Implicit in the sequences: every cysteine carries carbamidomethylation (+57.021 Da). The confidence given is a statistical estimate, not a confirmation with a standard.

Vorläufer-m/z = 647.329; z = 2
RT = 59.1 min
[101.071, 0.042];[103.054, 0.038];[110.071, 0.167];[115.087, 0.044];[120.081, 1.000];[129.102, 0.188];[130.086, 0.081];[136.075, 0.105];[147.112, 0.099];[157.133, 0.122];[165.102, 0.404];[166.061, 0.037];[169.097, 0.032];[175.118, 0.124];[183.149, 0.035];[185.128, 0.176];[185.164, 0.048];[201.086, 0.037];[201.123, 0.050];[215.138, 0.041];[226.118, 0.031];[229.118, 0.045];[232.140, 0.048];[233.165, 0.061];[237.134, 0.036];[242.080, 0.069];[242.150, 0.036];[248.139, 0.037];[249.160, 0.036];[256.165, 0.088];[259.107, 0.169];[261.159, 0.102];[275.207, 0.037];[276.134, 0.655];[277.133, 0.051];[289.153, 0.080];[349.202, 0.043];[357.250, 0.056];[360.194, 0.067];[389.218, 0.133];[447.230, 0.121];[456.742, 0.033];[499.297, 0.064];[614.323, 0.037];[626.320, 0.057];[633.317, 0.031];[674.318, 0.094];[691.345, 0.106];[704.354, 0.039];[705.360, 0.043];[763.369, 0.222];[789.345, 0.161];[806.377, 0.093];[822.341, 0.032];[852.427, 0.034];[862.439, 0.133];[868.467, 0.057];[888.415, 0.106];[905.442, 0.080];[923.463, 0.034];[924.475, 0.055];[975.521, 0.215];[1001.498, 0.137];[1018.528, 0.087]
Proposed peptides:
  FQLVDSRSQ(+0.98)GR (confidence 99%)
Calculated monoisotopic mass: 1292.6473 Da
Share of listed intensity explained: 46%
Protein: Thiosulfate sulfurtransferase (TST, Q16762)
Measured neutral mass: 1292.643 Da
Residues whose order the peaks leave open: F1-Q2, S6-Q9
Peak assignments: 175.12 is y1+ +R, 232.14 is y2+ +G, 691.35 is y6+, 806.38 is y7+ +D, 905.44 is y8+ +V, 1018.53 is y9+ +L, 276.13 is b2+ +FQ, 389.22 is b3+ +L, 674.32 is y6-NH3+, 789.35 is y7-NH3+, 888.42 is y8-NH3+, 1001.50 is y9-NH3+, 259.11 is b2-NH3+, 248.14 is a2+, 242.15 is int QL, 101.07 is Imm-Q, 120.08 is Imm-F

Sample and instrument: Material from Homo sapiens was analysed. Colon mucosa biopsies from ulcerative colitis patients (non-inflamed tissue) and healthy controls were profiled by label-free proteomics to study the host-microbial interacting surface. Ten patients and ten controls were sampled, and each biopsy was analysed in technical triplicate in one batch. Recorded for this sample: material: colon mucosa biopsy (sigmoid); clinical group: healthy control; method: nanoLC C18, Q Exactive Plus, positive DDA, label-free. The protein sample was treated with trypsin for digestion. The technique used to fragment the peptides was HCD.